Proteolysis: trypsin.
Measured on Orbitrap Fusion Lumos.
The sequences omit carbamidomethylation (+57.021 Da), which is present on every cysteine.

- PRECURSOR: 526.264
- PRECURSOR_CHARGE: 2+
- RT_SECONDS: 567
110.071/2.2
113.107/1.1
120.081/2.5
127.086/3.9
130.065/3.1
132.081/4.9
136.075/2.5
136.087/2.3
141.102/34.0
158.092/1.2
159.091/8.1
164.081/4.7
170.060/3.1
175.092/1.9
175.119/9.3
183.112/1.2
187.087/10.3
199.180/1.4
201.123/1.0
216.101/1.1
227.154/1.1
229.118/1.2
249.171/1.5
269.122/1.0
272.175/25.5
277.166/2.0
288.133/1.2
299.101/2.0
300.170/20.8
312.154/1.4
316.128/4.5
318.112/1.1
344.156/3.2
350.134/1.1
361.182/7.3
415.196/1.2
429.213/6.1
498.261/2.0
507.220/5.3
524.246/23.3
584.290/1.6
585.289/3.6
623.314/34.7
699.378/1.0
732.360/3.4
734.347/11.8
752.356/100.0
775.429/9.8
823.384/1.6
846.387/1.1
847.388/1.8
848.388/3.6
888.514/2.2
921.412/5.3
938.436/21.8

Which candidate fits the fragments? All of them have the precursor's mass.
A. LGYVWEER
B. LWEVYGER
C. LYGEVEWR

Answer: B

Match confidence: confident
Fragment matches:
- Y immonium, 136.075
- y(1)-NH3, 158.092
- W immonium, 159.091
- y(1), 175.119
- internal EV-CO, 201.123
- internal EV, 229.118
- a(2), 272.175
- internal WE-CO, 288.133
- b(2), 300.170
- internal WE, 316.128
- y(3)-NH3, 344.156
- internal YGE, 350.134
- y(3), 361.182
- internal WEV, 415.196
- b(3), 429.213
- y(4)-NH3, 507.220
- y(4), 524.246
- y(5), 623.314
- y(6)-H2O, 734.347
- y(6), 752.356
- y(7)-NH3, 921.412
- y(7), 938.436